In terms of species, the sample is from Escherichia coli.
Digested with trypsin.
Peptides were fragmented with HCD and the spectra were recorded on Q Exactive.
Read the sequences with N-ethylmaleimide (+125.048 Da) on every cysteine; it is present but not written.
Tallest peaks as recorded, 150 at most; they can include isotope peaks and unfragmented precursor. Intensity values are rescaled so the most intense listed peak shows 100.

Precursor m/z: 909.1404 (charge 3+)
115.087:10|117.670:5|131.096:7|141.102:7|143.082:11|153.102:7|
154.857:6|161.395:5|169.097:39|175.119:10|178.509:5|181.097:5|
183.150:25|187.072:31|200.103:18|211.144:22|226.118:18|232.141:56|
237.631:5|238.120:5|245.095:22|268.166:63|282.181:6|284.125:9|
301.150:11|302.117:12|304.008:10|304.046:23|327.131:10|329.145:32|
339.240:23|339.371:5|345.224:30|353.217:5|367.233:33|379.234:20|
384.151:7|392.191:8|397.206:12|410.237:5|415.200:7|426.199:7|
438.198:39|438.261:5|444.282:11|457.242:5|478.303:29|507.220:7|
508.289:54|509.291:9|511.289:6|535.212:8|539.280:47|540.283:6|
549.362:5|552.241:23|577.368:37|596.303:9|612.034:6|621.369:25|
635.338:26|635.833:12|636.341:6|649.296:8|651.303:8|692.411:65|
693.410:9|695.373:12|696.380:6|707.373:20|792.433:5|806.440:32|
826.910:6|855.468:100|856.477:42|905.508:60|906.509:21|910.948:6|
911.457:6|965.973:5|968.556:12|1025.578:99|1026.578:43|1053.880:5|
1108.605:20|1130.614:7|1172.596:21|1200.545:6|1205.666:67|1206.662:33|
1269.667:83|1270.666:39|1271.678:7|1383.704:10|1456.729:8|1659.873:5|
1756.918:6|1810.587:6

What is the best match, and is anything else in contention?
AAGEPLPAVVPAGPDNPM[+15.9949]GLYALYIGR - 99%

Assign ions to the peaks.
y1 at 175.119, y2 at 232.141, y3 at 345.224, y4 at 508.289, y5 at 621.369, y6 at 692.411, y7 at 855.468, y8 at 968.556, y9 at 1025.578, y10 at 1172.596, y11 at 1269.667, y11²⁺ at 635.338, y12 at 1383.704, y15²⁺ at 826.910, y17²⁺ at 910.948, b2 at 143.082, b3 at 200.103, b4 at 329.145, b5 at 426.199, b6 at 539.280, b8 at 707.373, b9 at 806.440, b10 at 905.508, b13 at 1130.614, b16 at 1456.729, y11-CH4SO at 1205.666, a2 at 115.087, a4 at 301.150, a6 at 511.289, int PA-CO at 141.102, int PA at 169.097, int PL-CO at 183.150, int GE at 187.072, int PL at 211.144, int PAG at 226.118, int PM[+15.9949] at 245.095, int PAV at 268.166, int LPA at 282.181, int GEP at 284.125, int PM[+15.9949]G at 302.117, int PDN at 327.131, int PAVV at 367.233, int PLPA at 379.234, int GPDN at 384.151, int GEPL at 397.206, int PM[+15.9949]GL at 415.200, int PAGPD at 438.198, int PLPAV at 478.303, int PAGPDN at 552.241, int PLPAVV at 577.368, int PM[+15.9949]GLYA at 649.296, y4 iso1 at 509.291, b6 iso1 at 540.283, y6 iso1 at 693.410, y7 iso1 at 856.477, b10 iso1 at 906.509, y17²⁺ iso1 at 911.457, y9 iso1 at 1026.578, y11-CH4SO iso1 at 1206.662, y11 iso1 at 1270.666, y11 iso2 at 1271.678